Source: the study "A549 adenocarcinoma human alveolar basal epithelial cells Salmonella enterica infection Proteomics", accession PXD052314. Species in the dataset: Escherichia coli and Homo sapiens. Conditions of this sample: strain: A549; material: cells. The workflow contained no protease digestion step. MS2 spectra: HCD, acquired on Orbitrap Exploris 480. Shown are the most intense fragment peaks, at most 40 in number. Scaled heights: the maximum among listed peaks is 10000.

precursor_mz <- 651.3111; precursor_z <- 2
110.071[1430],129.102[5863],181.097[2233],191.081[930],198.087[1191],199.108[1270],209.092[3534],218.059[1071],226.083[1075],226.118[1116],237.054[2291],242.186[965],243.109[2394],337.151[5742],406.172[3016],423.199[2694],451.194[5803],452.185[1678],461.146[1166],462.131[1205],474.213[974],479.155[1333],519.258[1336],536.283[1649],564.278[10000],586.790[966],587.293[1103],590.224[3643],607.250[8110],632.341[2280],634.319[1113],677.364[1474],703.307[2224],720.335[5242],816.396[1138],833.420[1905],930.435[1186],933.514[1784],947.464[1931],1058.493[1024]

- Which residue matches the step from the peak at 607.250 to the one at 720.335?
  The step is 113.085; leucine or isoleucine (L/I) has residue mass 113.084 and matches it.

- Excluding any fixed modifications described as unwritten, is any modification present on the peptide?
  Modifications to report: none.

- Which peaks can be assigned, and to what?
  y2+ +CD (237.054), y4+ +QN (479.155), y5+ +K (607.250), y6+ +I (720.335), y7+ +L (833.420), y8+ +N (947.464), y10++ +PQ (586.790), y4-H2O+ (461.146), y4-NH3+ (462.131), y5-NH3+ (590.224), y6-NH3+ (703.307), y7-NH3+ (816.396), y8-NH3+ (930.435), y9-NH3+ (1058.493), b2-H2O+ (209.092), b3-H2O+ (337.151), b4-H2O+ (451.194), b5-H2O+ (564.278), b6-H2O+ (677.364), b8-H2O+ (933.514), a2+ (199.108), internal NC (218.059), internal PQ (226.118), internal IK (242.186), internal QN (243.109), internal KQNC (474.213), y10++ 13C (587.293)

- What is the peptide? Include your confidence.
  1) EPQNLIKQNCD, probability 99%

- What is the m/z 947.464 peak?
  The ion y8+ accounts for m/z 947.464: the last 8 residues (NLIKQNCD), charge 1+.